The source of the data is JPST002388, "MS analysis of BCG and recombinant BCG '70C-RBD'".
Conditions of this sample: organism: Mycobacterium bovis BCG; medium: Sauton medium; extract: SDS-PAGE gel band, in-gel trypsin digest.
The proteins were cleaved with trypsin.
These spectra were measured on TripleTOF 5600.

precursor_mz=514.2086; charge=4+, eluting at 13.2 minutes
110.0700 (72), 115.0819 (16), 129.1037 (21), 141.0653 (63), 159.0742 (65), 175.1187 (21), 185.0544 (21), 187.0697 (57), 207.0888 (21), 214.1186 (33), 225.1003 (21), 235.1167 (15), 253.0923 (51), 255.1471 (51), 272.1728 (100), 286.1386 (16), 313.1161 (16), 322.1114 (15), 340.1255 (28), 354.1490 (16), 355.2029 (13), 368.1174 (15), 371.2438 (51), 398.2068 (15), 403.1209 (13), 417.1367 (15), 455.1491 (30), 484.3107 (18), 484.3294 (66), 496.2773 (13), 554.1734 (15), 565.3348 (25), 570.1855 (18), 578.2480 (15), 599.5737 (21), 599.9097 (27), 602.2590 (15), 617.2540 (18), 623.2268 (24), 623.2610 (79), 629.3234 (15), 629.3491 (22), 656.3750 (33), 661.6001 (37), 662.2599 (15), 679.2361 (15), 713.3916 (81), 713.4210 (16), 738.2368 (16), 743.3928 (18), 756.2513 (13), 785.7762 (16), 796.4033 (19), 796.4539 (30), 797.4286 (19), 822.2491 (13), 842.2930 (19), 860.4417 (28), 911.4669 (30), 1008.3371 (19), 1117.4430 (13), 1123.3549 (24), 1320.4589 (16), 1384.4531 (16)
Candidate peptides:
1) ADADDDHSDHDM[+15.9949]GGDIVPR (99%)
Chemical formula: C80H120N26O36S | Theoretical neutral mass: 2052.8079 Da | Precursor error: -1.3 ppm | Explained intensity: 59% | Neutral mass: 2052.805 Da | Residues the ladder does not order: D4-D11, G14-D15
Identified fragments:
ion	m/z
immonium H	110.0700
a2	159.0742
y1	175.1187
b2	187.0697
internal HS-H2O	207.0888
internal HS	225.1003
internal DH	253.0923
y2-NH3	255.1471
y2	272.1728
internal GDI	286.1386
internal DHS-H2O	322.1114
internal DHS	340.1255
internal DDH	368.1174
y3	371.2438
internal DDHS	455.1491
y4	484.3294
y16^3+	599.5737
y16^3+ 13C	599.9097
y17^3+	623.2610
y6	656.3750
y18^3+	661.6001
y7	713.3916
b15^2+	785.7762
b16^2+	842.2930
y8	860.4417
y9-CH4SO	911.4669